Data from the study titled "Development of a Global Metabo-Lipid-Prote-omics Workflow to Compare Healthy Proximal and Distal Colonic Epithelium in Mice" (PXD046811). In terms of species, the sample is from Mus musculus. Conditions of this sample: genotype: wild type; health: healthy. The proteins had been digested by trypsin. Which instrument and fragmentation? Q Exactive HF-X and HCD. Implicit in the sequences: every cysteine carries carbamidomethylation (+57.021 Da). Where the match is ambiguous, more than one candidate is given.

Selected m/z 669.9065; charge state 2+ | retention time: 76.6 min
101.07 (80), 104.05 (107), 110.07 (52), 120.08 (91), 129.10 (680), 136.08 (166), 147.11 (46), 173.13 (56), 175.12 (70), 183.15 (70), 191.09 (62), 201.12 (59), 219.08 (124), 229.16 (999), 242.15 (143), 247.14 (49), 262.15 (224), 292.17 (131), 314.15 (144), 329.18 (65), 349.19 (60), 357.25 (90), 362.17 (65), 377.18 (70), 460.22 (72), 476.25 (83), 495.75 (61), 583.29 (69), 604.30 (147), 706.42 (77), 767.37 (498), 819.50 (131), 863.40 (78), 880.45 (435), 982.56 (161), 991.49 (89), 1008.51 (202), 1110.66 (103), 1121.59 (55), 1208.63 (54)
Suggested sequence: KYVTTLLYKPI (confident, 99%)
Elemental formula: C66H107N13O16
Calculated mass: 1337.7959 Da
Precursor mass error: +1.9 ppm
Share of listed intensity explained: 31%
Backbone bonds with an ion: 5 of 10
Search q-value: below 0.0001
Precursor neutral mass: 1337.798 Da
Residues whose order the peaks leave open: K1-Y2, V3-L6, P10-I11
Matched peaks:
| m/z | ion |
|---|---|
| 229.16 | y2 |
| 357.25 | y3 |
| 292.17 | b2 |
| 706.42 | b6 |
| 819.50 | b7 |
| 982.56 | b8 |
| 1110.66 | b9 |
| 136.08 | imm(Y) |
Looks chimeric with: MSLQLYQVDSR [z=2] - y1 175.12, b2 219.08, y2 262.15, y3 377.18, b4 460.22, y4 476.25, y6 767.37, y7 880.45, y8 1008.51, y9 1121.59, y10 1208.63